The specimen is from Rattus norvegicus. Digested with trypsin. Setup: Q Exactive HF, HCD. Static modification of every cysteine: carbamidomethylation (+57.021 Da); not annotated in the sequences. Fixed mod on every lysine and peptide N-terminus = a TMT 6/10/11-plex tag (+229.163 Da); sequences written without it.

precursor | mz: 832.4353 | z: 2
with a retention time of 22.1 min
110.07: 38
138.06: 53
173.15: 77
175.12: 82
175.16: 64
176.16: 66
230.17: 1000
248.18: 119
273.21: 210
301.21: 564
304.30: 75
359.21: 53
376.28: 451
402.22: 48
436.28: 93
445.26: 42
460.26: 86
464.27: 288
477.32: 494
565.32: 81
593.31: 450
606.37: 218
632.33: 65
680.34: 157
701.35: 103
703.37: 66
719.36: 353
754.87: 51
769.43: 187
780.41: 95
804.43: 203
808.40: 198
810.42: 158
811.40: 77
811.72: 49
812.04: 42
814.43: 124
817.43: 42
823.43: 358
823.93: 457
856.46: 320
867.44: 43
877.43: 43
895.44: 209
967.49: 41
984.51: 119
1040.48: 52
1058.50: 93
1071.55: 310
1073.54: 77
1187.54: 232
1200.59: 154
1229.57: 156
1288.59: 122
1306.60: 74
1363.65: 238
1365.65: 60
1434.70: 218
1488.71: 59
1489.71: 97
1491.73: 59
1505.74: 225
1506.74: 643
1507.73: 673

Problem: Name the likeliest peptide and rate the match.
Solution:
- AYESQSYETK	0.99

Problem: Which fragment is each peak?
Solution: 230.17 tag ion | 273.21 a1+ | 301.21 b1+ | 376.28 y1+ | 436.28 a2+ | 464.27 b2+ | 477.32 y2+ | 565.32 a3+ | 593.31 b3+ | 606.37 y3+ | 680.34 b4+ | 769.43 y4+ | 780.41 a5+ | 808.40 b5+ | 823.43 p-H2O++ | 823.93 p-NH3++ | 856.46 y5+ | 867.44 a6+ | 877.43 b6-H2O+ | 895.44 b6+ | 967.49 y6-NH3+ | 984.51 y6+ | 1058.50 b7+ | 1071.55 y7+ | 1187.54 b8+ | 1200.59 y8+ | 1288.59 b9+ | 1363.65 y9+

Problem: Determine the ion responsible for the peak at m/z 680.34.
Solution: The ion at m/z 680.34 is b4+, corresponding to the first 4 residues (AYES), charge 1+.

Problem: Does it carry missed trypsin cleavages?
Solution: No, none.